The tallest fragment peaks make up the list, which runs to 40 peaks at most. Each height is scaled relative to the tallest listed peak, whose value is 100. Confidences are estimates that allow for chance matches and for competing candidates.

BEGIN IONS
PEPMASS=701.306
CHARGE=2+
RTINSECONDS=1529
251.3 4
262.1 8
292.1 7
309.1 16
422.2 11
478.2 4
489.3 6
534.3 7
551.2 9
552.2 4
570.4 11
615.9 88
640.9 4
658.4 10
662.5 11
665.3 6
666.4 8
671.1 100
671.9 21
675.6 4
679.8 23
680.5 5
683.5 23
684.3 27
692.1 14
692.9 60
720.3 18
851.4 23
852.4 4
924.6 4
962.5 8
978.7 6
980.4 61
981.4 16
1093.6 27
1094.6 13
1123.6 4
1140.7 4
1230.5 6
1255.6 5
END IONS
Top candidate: [Carbamyl]-QHIEMNQSEDK
Probability correct: 0.80
Observed mass: 1400.597 Da
Explained peaks:
mz,ion
262.1,y2
478.2,y4
720.3,y6
851.4,y7
980.4,y8
1093.6,y9
1230.5,y10
615.9,y10^2
309.1,b2
422.2,b3
551.2,b4
924.6,b7
1255.6,b10
292.1,b2-NH3
534.3,b4-NH3
665.3,b5-NH3
1123.6,b9-NH3
692.1,precursor-H2O^2
552.2,b4 13C
852.4,y7 13C
981.4,y8 13C
1094.6,y9 13C

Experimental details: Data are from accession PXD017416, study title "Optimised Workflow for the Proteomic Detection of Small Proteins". The sample is from Bacillus subtilis subsp. subtilis str. 168. Cells sonicated; optional small-protein enrichment on 8.5 nm pore styrene-divinylbenzene resin; TCEP/iodoacetamide; digestion with trypsin, Lys-C or Arg-C (RapiGest in main experiment); C18 tips; nanoLC C18 20 cm; top20 CID on Orbitrap Elite or top10 HCD on Q Exactive. Sample details: strain: 168 trp+; material: cells; extract: Lys-C digest; method: LTQ Orbitrap Elite, CID. Proteolytic enzyme: trypsin. Peptides were fragmented with CID. Expect fragment mass errors of up to 0.5 m/z.